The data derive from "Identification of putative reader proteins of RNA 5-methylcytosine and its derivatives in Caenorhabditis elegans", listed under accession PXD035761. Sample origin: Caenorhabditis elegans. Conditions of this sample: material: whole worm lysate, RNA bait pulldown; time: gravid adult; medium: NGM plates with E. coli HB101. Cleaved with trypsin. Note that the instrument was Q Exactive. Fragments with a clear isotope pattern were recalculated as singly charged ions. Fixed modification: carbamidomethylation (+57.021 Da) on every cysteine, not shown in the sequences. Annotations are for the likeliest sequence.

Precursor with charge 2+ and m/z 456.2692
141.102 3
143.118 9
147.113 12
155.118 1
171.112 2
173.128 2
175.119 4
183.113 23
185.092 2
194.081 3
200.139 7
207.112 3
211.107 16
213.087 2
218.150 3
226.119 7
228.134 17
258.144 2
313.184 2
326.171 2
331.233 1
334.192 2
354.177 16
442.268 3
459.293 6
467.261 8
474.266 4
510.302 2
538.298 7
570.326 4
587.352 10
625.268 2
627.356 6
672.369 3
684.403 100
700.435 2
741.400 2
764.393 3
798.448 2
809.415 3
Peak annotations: 147.113 [y1 +K] | 218.150 [y2 +A] | 331.233 [y3 +L] | 459.293 [y4 +Q] | 587.352 [y5 +Q] | 684.403 [y6 +P] | 798.448 [y7 +N] | 228.134 [b2 +LN] | 442.268 [y4-NH3] | 570.326 [y5-NH3] | 334.192 [y6-NH3^2] | 211.107 [b2-NH3] | 200.139 [a2] | 226.119 [int(PQ)] | 354.177 [int(PQQ)] | 467.261 [int(PQQL)] | 538.298 [int(PQQLA)]
Peptide call: LNPQQLAK (99%)
PTMs: none | Precursor mass error: +0.3 ppm | Intensity explained: 72% | Backbone bonds with an ion: 7 of 7 | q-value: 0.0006 | Protein: Cytosolic carboxypeptidase 1 (ccpp-1, O76373) | Position in protein: 461-468 | Measured neutral mass: 910.524 Da | Order not shown by the fragments: none